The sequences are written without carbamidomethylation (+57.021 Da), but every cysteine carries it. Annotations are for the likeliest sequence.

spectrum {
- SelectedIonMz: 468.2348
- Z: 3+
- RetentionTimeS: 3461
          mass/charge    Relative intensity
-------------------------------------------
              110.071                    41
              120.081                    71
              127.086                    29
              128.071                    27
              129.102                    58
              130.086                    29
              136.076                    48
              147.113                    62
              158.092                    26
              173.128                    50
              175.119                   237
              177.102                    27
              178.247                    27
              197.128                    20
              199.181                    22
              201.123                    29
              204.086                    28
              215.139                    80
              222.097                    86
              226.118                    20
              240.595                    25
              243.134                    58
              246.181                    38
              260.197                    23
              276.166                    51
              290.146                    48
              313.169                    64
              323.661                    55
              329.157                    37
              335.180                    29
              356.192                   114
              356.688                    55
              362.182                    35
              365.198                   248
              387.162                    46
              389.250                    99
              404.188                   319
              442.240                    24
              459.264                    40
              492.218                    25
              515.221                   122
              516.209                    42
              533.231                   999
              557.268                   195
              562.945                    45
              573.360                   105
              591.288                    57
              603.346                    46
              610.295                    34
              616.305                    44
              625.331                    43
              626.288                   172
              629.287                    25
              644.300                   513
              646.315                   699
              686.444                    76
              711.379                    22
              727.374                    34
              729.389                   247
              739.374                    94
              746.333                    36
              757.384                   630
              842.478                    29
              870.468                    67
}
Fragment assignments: y1+ +R 175.119; y2+ +D 290.146; y3+ +N 404.188; y4+ +E 533.231; y5+ +L 646.315; y5++ 323.661; b3+ +GDR 329.157; b4+ +I 442.240; b5+ +D 557.268; b6+ +S 644.300; b7+ +L 757.384; b8+ +L 870.468; y1-NH3+ 158.092; y3-NH3+ 387.162; y4-H2O+ 515.221; y4-NH3+ 516.209; y5-NH3+ 629.287; b6-H2O+ 626.288; b7-H2O+ 739.374; a6+ 616.305; a7+ 729.389; a8+ 842.478; internal SL-CO 173.128; internal SL 201.123; internal LE-CO 215.139; internal LE 243.134
Top hit: GDRIDSLLENDR
Probability correct: 0.99
PTMs: none; Formula: C56H95N19O23; Backbone bonds with an ion: 9 of 11; Source protein: Clusterin (CLU, P10909); Species: Homo sapiens; Neutral mass: 1401.683 Da; Termini: one end was not made by the enzyme; Stretches of unproven order: G1-R3

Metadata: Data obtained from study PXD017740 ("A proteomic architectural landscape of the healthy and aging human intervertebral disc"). The biological source of the sample is Homo sapiens. Experimental condition: material: intervertebral disc; extract: 4M guanidine hydrochloride extract, tryptic peptides; fraction: high pH reversed-phase fraction 2. Protease used: trypsin. Fragmentation: HCD; instrument: Orbitrap Fusion Lumos.